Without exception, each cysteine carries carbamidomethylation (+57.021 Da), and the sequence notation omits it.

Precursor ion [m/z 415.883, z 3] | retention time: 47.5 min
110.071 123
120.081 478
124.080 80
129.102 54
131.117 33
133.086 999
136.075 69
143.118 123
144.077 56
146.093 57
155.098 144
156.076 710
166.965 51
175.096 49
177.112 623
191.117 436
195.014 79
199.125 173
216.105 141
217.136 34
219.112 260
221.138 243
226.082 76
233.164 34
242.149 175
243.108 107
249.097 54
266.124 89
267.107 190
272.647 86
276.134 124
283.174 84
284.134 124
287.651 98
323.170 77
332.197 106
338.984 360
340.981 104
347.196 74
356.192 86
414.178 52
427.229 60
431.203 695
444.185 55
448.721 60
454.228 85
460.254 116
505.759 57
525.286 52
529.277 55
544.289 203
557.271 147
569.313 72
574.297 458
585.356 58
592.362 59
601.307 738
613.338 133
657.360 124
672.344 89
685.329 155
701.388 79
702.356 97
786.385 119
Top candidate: AFIQNAGLFQH [almost certain, 99%]
Modifications: none; Elemental formula: C58H84N16O15; Theoretical neutral mass: 1244.6302 Da; Matched intensity: 57%; Protein match: Zinc finger and SCAN domain-containing protein 31 (ZSCAN31, Q96LW9); Species: Homo sapiens; Order taken from the database: A1-F2
Ions assigned:
110.071 123 Imm-H
120.081 478 Imm-F
124.080 80 unassigned
129.102 54 unassigned
131.117 33 unassigned
133.086 999 unassigned
136.075 69 unassigned
143.118 123 unassigned
144.077 56 unassigned
146.093 57 unassigned
155.098 144 unassigned
156.076 710 y1
166.965 51 unassigned
175.096 49 unassigned
177.112 623 unassigned
191.117 436 a2
195.014 79 unassigned
199.125 173 unassigned
216.105 141 y3(2+)
217.136 34 unassigned
219.112 260 b2
221.138 243 unassigned
226.082 76 unassigned
233.164 34 unassigned
242.149 175 int. IQ
243.108 107 int. QN
249.097 54 unassigned
266.124 89 y2-18
267.107 190 y2-17
272.647 86 y4(2+)
276.134 124 int. FQ
283.174 84 unassigned
284.134 124 y2
287.651 98 unassigned
323.170 77 unassigned
332.197 106 b3
338.984 360 unassigned
340.981 104 unassigned
347.196 74 unassigned
356.192 86 int. IQN
414.178 52 y3-17
427.229 60 int. IQNA
431.203 695 y3
444.185 55 unassigned
448.721 60 unassigned
454.228 85 unassigned
460.254 116 b4
505.759 57 y9-17(2+)
525.286 52 unassigned
529.277 55 unassigned
544.289 203 y4
557.271 147 b5-17
569.313 72 unassigned
574.297 458 b5
585.356 58 unassigned
592.362 59 unassigned
601.307 738 y5
613.338 133 unassigned
657.360 124 unassigned
672.344 89 y6
685.329 155 b7-17
701.388 79 unassigned
702.356 97 b7
786.385 119 y7

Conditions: The sample is from Homo sapiens. Fragmented using HCD.